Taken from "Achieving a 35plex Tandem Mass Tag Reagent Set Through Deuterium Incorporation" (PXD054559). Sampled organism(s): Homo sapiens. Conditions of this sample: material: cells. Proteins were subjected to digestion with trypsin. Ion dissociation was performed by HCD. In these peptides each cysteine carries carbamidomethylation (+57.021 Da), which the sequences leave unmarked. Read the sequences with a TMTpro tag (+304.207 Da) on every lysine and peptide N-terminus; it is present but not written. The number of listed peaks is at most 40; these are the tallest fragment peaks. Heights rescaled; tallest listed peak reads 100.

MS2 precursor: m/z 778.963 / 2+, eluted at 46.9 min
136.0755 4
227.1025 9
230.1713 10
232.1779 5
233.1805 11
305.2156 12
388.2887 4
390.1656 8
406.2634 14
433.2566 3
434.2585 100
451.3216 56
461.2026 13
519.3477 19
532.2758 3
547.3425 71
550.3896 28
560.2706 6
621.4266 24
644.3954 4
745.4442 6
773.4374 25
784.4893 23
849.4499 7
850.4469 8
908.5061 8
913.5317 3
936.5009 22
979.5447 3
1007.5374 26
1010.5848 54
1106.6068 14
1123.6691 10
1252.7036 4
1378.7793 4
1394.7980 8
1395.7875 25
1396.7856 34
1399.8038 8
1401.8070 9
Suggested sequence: ELPEYAVK
ID confidence: 0.99
Modifications: only the fixed ones
Elemental formula: C60[13C]14H119N11[15N]4O20
Calculated monoisotopic mass: 1555.9107 Da
Bond coverage: 7 of 7
From protein: Vitamin D-binding protein (GC, Q3MHN5)
Taxon: Bos taurus
Observed mass: 1555.911 Da
Order not shown by the fragments: none
Assigned peaks:
136.0755 4 Imm-Y
227.1025 9 internal-PE
230.1713 10 unassigned
232.1779 5 unassigned
233.1805 11 unassigned
305.2156 12 cleaved tag
388.2887 4 unassigned
390.1656 8 internal-PEY
406.2634 14 a1
433.2566 3 unassigned
434.2585 100 b1
451.3216 56 y1
461.2026 13 internal-PEYA
519.3477 19 a2
532.2758 3 unassigned
547.3425 71 b2
550.3896 28 y2
560.2706 6 internal-PEYAV
621.4266 24 y3
644.3954 4 b3
745.4442 6 a4
773.4374 25 b4
784.4893 23 y4
849.4499 7 unassigned
850.4469 8 unassigned
908.5061 8 a5
913.5317 3 y5
936.5009 22 b5
979.5447 3 a6
1007.5374 26 b6
1010.5848 54 y6
1106.6068 14 b7
1123.6691 10 y7
1252.7036 4 unassigned
1378.7793 4 unassigned
1394.7980 8 unassigned
1395.7875 25 unassigned
1396.7856 34 unassigned
1399.8038 8 unassigned
1401.8070 9 unassigned